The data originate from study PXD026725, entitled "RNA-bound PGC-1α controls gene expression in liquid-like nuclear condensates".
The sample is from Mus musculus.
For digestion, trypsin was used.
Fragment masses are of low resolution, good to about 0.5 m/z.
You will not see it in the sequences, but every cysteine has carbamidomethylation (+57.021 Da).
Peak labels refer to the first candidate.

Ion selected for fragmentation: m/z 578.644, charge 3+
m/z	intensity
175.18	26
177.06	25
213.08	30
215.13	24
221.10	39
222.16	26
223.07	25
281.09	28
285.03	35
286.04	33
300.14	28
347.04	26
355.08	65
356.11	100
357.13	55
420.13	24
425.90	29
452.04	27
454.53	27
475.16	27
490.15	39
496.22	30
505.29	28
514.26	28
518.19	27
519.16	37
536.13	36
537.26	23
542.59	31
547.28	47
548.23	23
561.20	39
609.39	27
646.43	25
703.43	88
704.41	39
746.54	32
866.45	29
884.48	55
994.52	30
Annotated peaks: 547.28 y4, 646.43 y5, 703.43 y6, 425.90 y7 2+, 454.53 y8 2+, 994.52 y9, 746.54 y13 2+, 514.26 b4, 884.48 b8, 496.22 b4-H2O, 609.39 b5-H2O, 866.45 b8-H2O, 215.13 a2, 704.41 y6 iso1
Sequence: ELDRLLSGFGVDREK
ID confidence: 99%
Other candidates: none found
Modified residues: none; Chemical formula: C75H124N22O25; Monoisotopic mass: 1732.9108 Da; Matched intensity: 36%; Cleavages seen: 8 of 14; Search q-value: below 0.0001; Protein match: Tensin-1 (Tns1, E9Q0S6); Location: 610-624; Stretches of unproven order: E1-L2, D3-R4, D12-K15